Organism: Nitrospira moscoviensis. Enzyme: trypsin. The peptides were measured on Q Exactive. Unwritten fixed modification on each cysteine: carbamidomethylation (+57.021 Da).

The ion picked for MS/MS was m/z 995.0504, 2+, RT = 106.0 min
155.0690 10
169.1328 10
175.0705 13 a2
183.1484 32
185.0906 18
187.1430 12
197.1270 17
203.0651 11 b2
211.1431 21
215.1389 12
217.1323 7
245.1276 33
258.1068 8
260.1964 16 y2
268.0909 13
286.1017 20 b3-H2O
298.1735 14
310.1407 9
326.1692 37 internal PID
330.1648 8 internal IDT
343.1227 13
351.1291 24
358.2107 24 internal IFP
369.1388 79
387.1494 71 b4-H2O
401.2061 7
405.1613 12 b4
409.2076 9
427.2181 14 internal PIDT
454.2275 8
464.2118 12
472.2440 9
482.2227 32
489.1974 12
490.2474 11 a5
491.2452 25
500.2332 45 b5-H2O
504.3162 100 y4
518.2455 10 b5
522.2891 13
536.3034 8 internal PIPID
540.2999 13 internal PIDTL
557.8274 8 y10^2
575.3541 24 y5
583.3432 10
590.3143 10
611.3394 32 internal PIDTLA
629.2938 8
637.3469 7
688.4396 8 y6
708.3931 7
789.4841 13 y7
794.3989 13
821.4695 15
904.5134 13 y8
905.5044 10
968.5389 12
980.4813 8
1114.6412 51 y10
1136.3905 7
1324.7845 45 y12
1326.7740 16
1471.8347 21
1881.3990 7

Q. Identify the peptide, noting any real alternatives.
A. N(+0.98)STTIFPIPIDTLAPFIK
Estimated confidence: 99%

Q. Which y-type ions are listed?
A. y2, y4, y5, y6, y7, y8, y10 and y12.

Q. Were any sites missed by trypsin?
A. The peptide contains none.